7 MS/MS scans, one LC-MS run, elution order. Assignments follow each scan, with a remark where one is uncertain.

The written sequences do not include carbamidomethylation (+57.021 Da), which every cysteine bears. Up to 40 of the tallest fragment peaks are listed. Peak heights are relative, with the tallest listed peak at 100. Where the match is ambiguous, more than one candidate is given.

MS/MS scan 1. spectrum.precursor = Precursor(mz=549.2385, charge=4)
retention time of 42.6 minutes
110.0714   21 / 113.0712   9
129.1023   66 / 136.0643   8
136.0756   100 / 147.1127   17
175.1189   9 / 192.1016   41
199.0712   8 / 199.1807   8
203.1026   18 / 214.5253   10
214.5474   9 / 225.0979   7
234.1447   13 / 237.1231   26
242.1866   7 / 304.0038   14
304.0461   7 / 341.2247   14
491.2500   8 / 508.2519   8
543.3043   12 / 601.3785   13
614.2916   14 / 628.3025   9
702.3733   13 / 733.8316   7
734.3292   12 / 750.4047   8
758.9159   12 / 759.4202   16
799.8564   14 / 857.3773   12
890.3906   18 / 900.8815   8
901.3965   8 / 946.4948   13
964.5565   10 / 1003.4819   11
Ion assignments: y1 +K at 147.1127, y2 +S at 234.1447, y4 +QE at 491.2500, y5 +H at 628.3025, y7 +DF at 890.3906, y8 +I at 1003.4819, y10(2+) +SH at 614.2916, y13(2+) +NQE at 799.8564, y14(2+) +N[Deamidated] at 857.3773, y15(2+) +S at 900.8815, y1-18 at 129.1023, y12-18(2+) at 733.8316, y12-17(2+) at 734.3292, a2 at 237.1231, int. SH at 225.0979, immonium H at 110.0714, immonium Y at 136.0756
Interpretation: YTESN[Deamidated]NQESHIDFHQESK
Estimated probability: 70%
Other possibilities: YTESNN[Deamidated]QESHIDFHQESK 15%

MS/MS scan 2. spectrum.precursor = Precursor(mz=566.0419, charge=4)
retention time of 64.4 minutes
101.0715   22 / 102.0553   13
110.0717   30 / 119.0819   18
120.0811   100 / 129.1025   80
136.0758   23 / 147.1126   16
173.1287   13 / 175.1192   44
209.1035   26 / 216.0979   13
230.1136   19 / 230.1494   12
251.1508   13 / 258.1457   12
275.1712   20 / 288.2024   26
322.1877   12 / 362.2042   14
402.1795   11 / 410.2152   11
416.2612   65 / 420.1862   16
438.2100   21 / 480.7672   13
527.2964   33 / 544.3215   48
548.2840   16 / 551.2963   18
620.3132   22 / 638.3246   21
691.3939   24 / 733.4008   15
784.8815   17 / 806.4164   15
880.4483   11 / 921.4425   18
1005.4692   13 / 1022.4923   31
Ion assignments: y1 +R at 175.1192, y2 +L at 288.2024, y3 +Q at 416.2612, y4 +Q at 544.3215, y5 +F at 691.3939, y6 +D at 806.4164, y7 +D at 921.4425, y8 +T at 1022.4923, b2 +TQ at 230.1136, b4 +AH at 438.2100, b5 +L at 551.2963, b6 +S at 638.3246, b8 +IE at 880.4483, b14(2+) at 784.8815, y4-17 at 527.2964, y8-17 at 1005.4692, b6-18 at 620.3132, b7-18 at 733.4008, a4 at 410.2152, int. AH at 209.1035, int. TK at 230.1494, int. HL at 251.1508, int. AHL at 322.1877, immonium Q at 101.0715, immonium E at 102.0553, immonium H at 110.0717, immonium F at 120.0811
Interpretation: TQAHLSIEQTKTDDFQQLR isolated at M+2
Estimated probability: 99%

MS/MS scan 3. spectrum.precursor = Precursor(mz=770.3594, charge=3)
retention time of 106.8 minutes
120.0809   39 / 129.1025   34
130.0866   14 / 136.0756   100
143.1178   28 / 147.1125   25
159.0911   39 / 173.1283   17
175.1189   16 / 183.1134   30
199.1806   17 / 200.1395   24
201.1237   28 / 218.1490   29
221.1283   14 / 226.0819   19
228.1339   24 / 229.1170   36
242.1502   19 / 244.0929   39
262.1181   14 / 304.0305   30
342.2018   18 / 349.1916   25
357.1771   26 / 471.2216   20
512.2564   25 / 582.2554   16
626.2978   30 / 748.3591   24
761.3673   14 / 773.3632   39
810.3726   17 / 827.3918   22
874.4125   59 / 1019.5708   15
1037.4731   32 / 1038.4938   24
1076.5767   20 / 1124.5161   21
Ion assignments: y1 +K at 147.1125, y2 +A at 218.1490, y3 +M at 349.1916, y4 +Y at 512.2564, y5 +N at 626.2978, y6 +F at 773.3632, y7 +T at 874.4125, y8 +Y at 1037.4731, y9 +S at 1124.5161, b2 +ID at 229.1170, b3 +I at 342.2018, b7 at 827.3918, y1-18 at 129.1025, y1-17 at 130.0866, y2-18 at 200.1395, b7-17 at 810.3726, a2 at 201.1237, int. NE-18 at 226.0819, int. NL at 228.1339, int. IQ at 242.1502, int. NE at 244.0929, int. FN at 262.1181, int. DIQ at 357.1771, int. DIQN at 471.2216, immonium F at 120.0809, immonium Y at 136.0756
Interpretation: IDIQNENLNESYTFNYMAK isolated at M+2
Estimated probability: 98%

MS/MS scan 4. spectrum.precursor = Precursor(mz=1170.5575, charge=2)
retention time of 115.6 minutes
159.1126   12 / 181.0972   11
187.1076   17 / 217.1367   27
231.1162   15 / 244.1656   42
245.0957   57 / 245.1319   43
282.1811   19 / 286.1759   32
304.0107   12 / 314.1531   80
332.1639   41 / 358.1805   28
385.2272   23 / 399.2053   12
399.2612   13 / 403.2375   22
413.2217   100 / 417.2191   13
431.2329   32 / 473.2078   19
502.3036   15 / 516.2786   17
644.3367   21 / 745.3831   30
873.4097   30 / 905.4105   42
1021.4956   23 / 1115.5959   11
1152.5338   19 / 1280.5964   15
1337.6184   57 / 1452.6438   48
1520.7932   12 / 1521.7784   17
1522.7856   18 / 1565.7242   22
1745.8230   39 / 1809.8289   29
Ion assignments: y2 +PK at 244.1656, y6 at 516.2786, y8 +GA at 644.3367, y9 +T at 745.3831, y11 +FE at 1021.4956, y12 +M at 1152.5338, y14 +GA at 1280.5964, y15 +G at 1337.6184, y16 +N[Deamidated] at 1452.6438, y17 +L at 1565.7242, y19 +PM[Oxidation] at 1809.8289, y19(2+) at 905.4105, b2 +ML at 245.1319, b3 +S at 332.1639, b4 +V at 431.2329, y19-64 at 1745.8230, y19-64(2+) at 873.4097, b3-18 at 314.1531, b4-18 at 413.2217, a2 at 217.1367, a4 at 403.2375, int. SV-28 at 159.1126, int. SV at 187.1076, int. PM[Oxidation] at 245.0957, int. SVV at 286.1759, int. PM[Oxidation]L at 358.1805, int. LSVV at 399.2612, int. PM[Oxidation]LN[Deamidated] at 473.2078
Interpretation: MLSVVPM[Oxidation]LN[Deamidated]GGAMFETGAGGSAPK isolated at M+1
Estimated probability: 90%

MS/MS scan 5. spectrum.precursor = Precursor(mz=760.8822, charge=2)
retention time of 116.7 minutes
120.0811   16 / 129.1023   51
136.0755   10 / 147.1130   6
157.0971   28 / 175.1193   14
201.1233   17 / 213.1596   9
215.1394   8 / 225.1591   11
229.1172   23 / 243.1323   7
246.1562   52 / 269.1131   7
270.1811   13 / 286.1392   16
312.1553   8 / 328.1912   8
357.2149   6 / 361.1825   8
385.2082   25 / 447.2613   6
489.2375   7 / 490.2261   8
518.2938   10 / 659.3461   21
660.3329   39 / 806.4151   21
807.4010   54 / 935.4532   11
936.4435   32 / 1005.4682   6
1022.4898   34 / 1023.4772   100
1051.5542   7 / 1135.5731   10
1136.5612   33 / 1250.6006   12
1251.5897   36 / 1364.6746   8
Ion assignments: y1 +R at 175.1193, y2 +A at 246.1562, y3 +N[Deamidated] at 361.1825, y4 +E at 490.2261, y6 +GL at 660.3329, y7 +F at 807.4010, y8 +E at 936.4435, y9 +S at 1023.4772, y10 +L at 1136.5612, y11 +D at 1251.5897, y12 +L at 1364.6746, b2 +GV at 157.0971, b3 +L at 270.1811, b4 +D at 385.2082, y9-18 at 1005.4682, a2 at 129.1023, a4 at 357.2149, int. LS at 201.1233, int. VL at 213.1596, int. LE-28 at 215.1394, int. LD at 229.1172, int. LE at 243.1323, immonium F at 120.0811
Interpretation: GVLDLSEFGLEN[Deamidated]AR
Estimated probability: 99%

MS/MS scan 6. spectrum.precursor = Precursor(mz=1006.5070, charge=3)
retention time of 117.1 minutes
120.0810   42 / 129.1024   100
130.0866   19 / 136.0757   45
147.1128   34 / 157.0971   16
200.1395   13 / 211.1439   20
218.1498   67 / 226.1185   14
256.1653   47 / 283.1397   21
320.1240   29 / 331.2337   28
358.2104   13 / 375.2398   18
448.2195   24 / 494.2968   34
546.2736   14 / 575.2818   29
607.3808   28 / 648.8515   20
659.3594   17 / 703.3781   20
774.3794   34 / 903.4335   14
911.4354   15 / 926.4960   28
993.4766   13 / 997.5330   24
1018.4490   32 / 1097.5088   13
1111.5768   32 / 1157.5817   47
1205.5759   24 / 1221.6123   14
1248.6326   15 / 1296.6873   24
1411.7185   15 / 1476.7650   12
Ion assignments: y1 +K at 147.1128, y2 +A at 218.1498, y3 +I at 331.2337, y4 +Y at 494.2968, y5 +I at 607.3808, y8 +GFD at 926.4960, y9 +A at 997.5330, y10 +N at 1111.5768, y12 +GK at 1296.6873, y12(2+) at 648.8515, y13 +N[Deamidated] at 1411.7185, y21(2+) at 1157.5817, y22(2+) +K at 1221.6123, b2 +VG at 157.0971, b3 +V at 256.1653, b6 +FGD at 575.2818, b7 +K at 703.3781, b12 at 1248.6326, b23(2+) at 1205.5759, y1-17 at 130.0866, y2-18 at 200.1395, a2 at 129.1024, int. FGD at 320.1240, int. FGDK at 448.2195, int. PPFGF at 546.2736, int. PPFGFI at 659.3594, immonium F at 120.0810, immonium Y at 136.0757
Interpretation: VGVFGDKPPFGFIDEN[Deamidated]GKNAGFDIYIAK isolated at M+1
Estimated probability: 90%

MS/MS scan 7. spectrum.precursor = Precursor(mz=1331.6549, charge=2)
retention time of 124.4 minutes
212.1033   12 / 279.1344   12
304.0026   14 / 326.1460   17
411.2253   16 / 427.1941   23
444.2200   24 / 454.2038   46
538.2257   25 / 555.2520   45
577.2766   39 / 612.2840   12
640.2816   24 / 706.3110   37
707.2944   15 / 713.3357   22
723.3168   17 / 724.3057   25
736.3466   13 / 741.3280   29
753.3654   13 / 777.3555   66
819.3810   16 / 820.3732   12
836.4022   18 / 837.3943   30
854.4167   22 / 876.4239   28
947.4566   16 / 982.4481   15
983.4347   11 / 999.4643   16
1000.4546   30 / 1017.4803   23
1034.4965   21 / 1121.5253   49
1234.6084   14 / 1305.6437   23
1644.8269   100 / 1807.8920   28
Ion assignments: y5 at 577.2766, y6 +E at 706.3110, y7 +A at 777.3555, y8 +V at 876.4239, y9 +A at 947.4566, y10 +S at 1034.4965, y11 +S at 1121.5253, y12 +I at 1234.6084, y13 +A at 1305.6437, y16 +PLE at 1644.8269, y17 +Y at 1807.8920, b4 at 427.1941, b5 +Q at 555.2520, b6 +W at 741.3280, b7 +L at 854.4167, b8 +Y at 1017.4803, b5-17 at 538.2257, b6-18 at 723.3168, b6-17 at 724.3057, b7-18 at 836.4022, b7-17 at 837.3943, b8-18 at 999.4643, b8-17 at 1000.4546, a6 at 713.3357, int. PN at 212.1033, int. PNN at 326.1460, int. PLEA at 411.2253, int. PNNQ at 454.2038, int. PNNQW at 640.2816, int. PNNQWL at 753.3654
Interpretation: TPNNQWLYPLEAISSAVAEGNMQK isolated at M+1
Estimated probability: 99%

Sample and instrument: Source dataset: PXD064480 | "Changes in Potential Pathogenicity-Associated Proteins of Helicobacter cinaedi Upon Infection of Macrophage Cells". Biological source: Helicobacter cinaedi CCUG 18818 = ATCC BAA-847. Recorded for this sample: strain: ATCC BAA-847. The proteins underwent trypsin digestion. Instrument used: Q Exactive HF.